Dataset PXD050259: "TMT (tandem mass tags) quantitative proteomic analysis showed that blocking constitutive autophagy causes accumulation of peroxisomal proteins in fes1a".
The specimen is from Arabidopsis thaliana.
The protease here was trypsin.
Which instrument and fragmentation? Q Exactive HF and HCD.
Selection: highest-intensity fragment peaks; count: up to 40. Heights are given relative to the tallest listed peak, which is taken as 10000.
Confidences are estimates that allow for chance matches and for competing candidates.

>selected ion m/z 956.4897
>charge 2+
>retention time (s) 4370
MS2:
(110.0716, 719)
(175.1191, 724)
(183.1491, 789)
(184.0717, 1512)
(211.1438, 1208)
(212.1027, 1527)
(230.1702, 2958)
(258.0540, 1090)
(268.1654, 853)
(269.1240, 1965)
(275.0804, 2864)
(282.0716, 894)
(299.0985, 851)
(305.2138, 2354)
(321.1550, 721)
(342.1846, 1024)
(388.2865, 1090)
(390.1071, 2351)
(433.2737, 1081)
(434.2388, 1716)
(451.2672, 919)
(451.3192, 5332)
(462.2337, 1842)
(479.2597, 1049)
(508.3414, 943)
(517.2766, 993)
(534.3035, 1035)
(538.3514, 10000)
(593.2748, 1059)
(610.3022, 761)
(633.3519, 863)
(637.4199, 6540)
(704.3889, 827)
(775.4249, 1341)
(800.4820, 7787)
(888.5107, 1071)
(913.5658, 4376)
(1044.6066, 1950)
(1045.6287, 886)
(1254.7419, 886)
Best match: NC(+57.02)DPNGPLMLYVSK(+304.21)
Confidence in the match: very strong
Modified residues: carbamidomethylation on C2 and a TMTpro tag on K14
Mass error: +4.9 ppm
Intensity explained: 69%
Bond coverage: 9 of 13
Source protein: Elongation factor 2 (LOS1, Q9ASR1)
Protein positions: 369-382
Taxon: Arabidopsis thaliana
What each peak is: y2 at 538.3514, y4 at 800.4820, y3 at 637.4199, y1 at 451.3192, y5 at 913.5658, b2 at 275.0804, cleaved tag at 305.2138, b3 at 390.1071, internal-PNG at 269.1240, y6 at 1044.6066, internal-PN at 212.1027, internal-PL at 211.1438, b2-NH3 at 258.0540, internal-PNGPL at 479.2597, internal-PLM at 342.1846, y8 at 1254.7419, internal-GPL at 268.1654, internal-PL-CO at 183.1491, internal-PNGPLM at 610.3022